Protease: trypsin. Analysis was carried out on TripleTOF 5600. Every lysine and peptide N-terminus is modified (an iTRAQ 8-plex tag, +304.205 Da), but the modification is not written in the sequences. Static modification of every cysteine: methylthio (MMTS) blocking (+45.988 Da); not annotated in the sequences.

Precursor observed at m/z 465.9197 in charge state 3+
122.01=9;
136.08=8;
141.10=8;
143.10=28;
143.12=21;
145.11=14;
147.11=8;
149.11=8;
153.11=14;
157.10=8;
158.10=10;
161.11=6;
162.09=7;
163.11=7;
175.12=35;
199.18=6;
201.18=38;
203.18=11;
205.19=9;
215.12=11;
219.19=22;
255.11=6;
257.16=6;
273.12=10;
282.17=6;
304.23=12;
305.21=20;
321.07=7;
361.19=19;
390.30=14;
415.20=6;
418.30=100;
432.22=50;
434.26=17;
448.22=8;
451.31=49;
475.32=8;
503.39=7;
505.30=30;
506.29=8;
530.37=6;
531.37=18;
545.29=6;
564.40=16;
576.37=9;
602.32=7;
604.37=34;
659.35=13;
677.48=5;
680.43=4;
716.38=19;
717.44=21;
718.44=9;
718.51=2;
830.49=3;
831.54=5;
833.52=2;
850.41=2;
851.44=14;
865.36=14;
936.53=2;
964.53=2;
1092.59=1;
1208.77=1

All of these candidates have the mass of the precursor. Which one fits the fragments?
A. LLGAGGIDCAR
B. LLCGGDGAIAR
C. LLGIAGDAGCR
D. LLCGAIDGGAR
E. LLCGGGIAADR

E, namely LLCGGGIAADR. Matched ions (b and y): 4 for A, 7 for B, 4 for C, 6 for D and 11 for E.

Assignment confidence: high
Peak assignments: y1 (175.12) | y3 (361.19) | y4 (432.22) | y6 (602.32) | y7 (659.35) | y8 (716.38) | y9 (865.36) | b1 (418.30) | b2 (531.37) | b6 (851.44) | b7 (964.53) | y2-NH3 (273.12) | a1 (390.30) | a2 (503.39) | a7 (936.53) | whole tag (305.21)